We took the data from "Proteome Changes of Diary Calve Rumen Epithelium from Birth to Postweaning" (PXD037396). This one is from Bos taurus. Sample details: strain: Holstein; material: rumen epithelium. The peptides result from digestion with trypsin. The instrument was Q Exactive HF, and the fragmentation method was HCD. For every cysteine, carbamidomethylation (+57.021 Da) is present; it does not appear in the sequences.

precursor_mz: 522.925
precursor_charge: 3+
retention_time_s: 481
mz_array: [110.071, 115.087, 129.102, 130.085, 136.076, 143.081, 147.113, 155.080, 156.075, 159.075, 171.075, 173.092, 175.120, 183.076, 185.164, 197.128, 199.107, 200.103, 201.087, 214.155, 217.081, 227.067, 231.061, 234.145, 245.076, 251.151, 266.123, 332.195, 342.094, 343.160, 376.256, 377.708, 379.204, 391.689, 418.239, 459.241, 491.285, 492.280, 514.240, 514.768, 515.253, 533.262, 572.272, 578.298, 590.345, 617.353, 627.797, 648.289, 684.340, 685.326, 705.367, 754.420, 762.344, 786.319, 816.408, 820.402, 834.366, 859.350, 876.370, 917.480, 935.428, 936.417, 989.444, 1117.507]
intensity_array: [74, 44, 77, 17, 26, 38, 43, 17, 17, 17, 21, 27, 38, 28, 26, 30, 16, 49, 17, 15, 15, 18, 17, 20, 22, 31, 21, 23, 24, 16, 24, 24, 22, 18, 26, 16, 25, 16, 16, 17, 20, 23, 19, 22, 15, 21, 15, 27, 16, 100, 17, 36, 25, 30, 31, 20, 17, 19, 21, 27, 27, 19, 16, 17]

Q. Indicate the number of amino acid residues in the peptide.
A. The peptide has 13 residues.

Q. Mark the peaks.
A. 147.11 y1, 418.24 y3, 533.26 y4, 648.29 y5, 762.34 y6, 876.37 y7, 989.44 y8, 1117.51 y9, 627.80 y10^2+, 684.34 y11^2+, 200.10 b2, 578.30 b5, 129.10 y1-H2O, 130.09 y1-NH3, 515.25 y4-H2O, 859.35 y7-NH3, 183.08 b2-NH3, 379.20 int QLH, 110.07 immonium H

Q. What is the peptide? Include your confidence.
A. AQLHQINNDDDRK
Est. probability: 99%
Lower-ranked matches: n/a